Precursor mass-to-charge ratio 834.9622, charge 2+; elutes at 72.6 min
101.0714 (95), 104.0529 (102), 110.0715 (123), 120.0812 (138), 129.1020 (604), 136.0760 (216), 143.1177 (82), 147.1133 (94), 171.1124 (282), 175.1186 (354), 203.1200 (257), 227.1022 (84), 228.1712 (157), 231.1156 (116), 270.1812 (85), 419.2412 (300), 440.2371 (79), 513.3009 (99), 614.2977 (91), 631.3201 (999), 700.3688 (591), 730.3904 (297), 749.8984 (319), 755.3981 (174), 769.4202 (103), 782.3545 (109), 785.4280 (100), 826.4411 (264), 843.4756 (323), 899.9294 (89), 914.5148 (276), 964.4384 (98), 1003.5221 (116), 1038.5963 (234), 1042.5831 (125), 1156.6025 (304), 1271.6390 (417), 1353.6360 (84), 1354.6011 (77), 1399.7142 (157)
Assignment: VAVKDNQALVPDLMR
Confidence: 99%
PTMs: none
Molecular formula: C72H125N21O22S
Monoisotopic mass: 1667.9029 Da
Mass error: +4.2 ppm
Explained intensity: 72%
Order not shown by the fragments: P11-D12, L13-M14
Peaks accounted for: 101.07: imm Q; 104.05: imm M; 143.12: a_2; 171.11: b_2; 175.12: y_1; 228.17: internal VK; 270.18: b_3; 419.24: y_3; 513.30: b_5; 614.30: y_5-NH3; 631.32: y_5; 700.37: y_12 2+; 730.39: y_6; 749.90: y_13 2+; 755.40: b_7; 785.43: y_14 2+; 826.44: b_8; 843.48: y_7; 914.51: y_8; 1038.60: b_10; 1042.58: y_9; 1156.60: y_10; 1271.64: y_11; 1399.71: y_12

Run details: Origin (species): Marchantia polymorpha. Conditions of this sample: run type: fraction series; material: thallus with rhizoids; pooled conditions: Tak-1, Tak-2, Mpfer-1, Mpmri-1; extract: strong cation exchange fractionation; fraction: SCX fraction 7. The peptides come from proteins digested with trypsin. MS/MS on Q Exactive Plus, fragmentation by HCD.